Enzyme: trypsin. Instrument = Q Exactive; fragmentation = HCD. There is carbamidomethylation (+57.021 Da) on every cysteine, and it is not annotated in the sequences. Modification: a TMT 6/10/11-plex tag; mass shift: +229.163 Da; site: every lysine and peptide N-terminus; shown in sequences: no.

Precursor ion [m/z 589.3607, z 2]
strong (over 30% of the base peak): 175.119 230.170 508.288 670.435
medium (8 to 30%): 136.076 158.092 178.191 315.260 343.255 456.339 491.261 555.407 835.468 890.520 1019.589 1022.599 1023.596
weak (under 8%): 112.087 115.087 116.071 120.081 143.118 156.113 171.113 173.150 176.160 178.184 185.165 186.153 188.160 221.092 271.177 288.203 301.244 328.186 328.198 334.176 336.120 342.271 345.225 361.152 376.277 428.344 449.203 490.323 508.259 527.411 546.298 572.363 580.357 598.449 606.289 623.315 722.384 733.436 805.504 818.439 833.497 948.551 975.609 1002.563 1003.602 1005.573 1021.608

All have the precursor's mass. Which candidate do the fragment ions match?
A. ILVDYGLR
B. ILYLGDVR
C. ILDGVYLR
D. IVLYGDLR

Answer A: ILVDYGLR. b and y ions with a match: 14 for A, 6 for B, 8 for C and 8 for D.

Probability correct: 0.99
Identified fragments:
112.087	imm R-NH3
136.076	imm Y
143.118	int(GL-CO)
158.092	y_1-NH3
171.113	int(GL)
175.119	y_1
221.092	int(YG)
230.170	whole tag
271.177	y_2-NH3
288.203	y_2
315.260	a_1
328.186	int(LVD)
328.198	y_3-NH3
334.176	int(YGL)
336.120	int(DYG)
343.255	b_1
345.225	y_3
428.344	a_2
449.203	int(DYGL)
456.339	b_2
491.261	y_4-NH3
508.288	y_4
527.411	a_3
555.407	b_3
580.357	prec-H2O++
606.289	y_5-NH3
623.315	y_5
670.435	b_4
722.384	y_6
805.504	a_5
818.439	y_7-NH3
833.497	b_5
835.468	y_7
890.520	b_6
975.609	a_7
1003.602	b_7